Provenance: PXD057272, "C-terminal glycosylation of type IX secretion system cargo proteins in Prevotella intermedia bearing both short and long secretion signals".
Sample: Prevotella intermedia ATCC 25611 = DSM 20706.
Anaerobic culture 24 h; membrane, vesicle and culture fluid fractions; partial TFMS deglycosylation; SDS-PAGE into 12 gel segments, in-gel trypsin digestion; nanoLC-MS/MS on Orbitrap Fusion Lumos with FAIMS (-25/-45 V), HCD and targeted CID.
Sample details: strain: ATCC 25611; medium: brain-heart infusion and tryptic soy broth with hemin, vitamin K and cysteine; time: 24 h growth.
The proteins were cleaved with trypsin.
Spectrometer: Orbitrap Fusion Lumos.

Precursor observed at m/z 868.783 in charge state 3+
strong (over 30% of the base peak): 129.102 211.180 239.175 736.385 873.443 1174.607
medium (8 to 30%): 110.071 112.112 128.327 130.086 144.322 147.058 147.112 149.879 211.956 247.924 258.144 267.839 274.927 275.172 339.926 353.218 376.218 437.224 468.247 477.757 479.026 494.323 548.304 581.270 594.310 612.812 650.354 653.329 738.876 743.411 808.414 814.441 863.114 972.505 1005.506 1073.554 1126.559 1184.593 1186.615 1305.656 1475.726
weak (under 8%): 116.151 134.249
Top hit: [Delta:H(2)C(2)]-VLNDKFGITDGLMTTVHSTTATQK, 0.90
Mods: an acetaldehyde adduct on the N-terminus | Share of listed intensity explained: 72% | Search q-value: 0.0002 | Residues whose order the peaks leave open: V1-L2, K5-F6, G7-G11, S18-T19, T20-A21
Assigned peaks:
110.07	Imm-H
129.10	y1-H2O
130.09	y1-NH3
147.11	y1
211.18	a2
239.18	b2
258.14	y2-NH3
275.17	y2
353.22	b3
376.22	y3
437.22	y8++
468.25	b4
477.76	y9-H2O++
548.30	y5
650.35	b12++
653.33	y12++
736.39	y7
743.41	b6
808.41	b15-NH3++
863.11	precursor-NH3+++
873.44	y8
972.51	y9
1073.55	y10
1126.56	y21++
1174.61	y11
1186.62	b11
1305.66	y12